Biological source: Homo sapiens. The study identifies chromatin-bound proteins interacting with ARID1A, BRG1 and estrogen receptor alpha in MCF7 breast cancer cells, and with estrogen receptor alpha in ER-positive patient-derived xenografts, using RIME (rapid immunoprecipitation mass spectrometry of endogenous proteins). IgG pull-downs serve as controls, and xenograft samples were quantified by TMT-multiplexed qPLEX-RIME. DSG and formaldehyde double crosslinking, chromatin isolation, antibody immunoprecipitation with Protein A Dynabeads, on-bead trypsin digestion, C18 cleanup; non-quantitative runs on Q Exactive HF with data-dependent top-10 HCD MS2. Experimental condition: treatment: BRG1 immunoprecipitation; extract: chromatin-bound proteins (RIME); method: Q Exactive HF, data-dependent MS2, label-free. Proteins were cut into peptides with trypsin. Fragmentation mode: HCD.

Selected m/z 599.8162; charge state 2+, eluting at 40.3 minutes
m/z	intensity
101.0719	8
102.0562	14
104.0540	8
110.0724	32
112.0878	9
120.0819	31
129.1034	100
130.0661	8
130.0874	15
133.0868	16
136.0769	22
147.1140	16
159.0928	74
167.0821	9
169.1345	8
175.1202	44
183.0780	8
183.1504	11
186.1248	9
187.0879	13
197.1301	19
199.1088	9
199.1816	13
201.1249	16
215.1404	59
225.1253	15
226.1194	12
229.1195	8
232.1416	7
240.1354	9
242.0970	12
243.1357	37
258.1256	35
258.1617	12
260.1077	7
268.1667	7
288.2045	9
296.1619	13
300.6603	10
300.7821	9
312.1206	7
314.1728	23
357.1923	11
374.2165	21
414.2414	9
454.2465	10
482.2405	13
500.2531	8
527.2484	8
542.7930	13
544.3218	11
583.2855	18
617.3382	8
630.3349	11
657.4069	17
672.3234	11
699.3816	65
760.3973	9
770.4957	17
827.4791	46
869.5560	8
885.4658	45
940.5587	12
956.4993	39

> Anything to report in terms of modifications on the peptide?
The answer is no.

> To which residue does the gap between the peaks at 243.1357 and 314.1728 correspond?
Observed 71.0371, residue mass 71.0371, matched to alanine (A).

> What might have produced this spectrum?
1) ELAWVPEAQR (prob. 99%)

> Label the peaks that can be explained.
| m/z | ion |
|---|---|
| 159.0928 | imm(W) |
| 699.3816 | y6 |
| 215.1404 | a2 |
| 885.4658 | y7 |
| 175.1202 | y1 |
| 956.4993 | y8 |
| 243.1357 | b2 |
| 258.1256 | int(AW) |
| 314.1728 | b3 |
| 374.2165 | y3 |
| 197.1301 | int(VP) |
| 583.2855 | y5-NH3 |
| 225.1253 | b2-H2O |
| 102.0562 | a1 |
| 482.2405 | b4-H2O |
| 296.1619 | b3-H2O |
| 357.1923 | y3-NH3 |
| 454.2465 | int(AWVP) |
| 300.6603 | y5++ |
| 112.0878 | imm(R-NH3) |
| 169.1345 | int(VP-CO) |
| 101.0719 | imm(Q) |
| 500.2531 | b4 |

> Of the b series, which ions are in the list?
b2, b3 and b4.

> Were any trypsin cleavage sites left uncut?
Missed cleavages: none.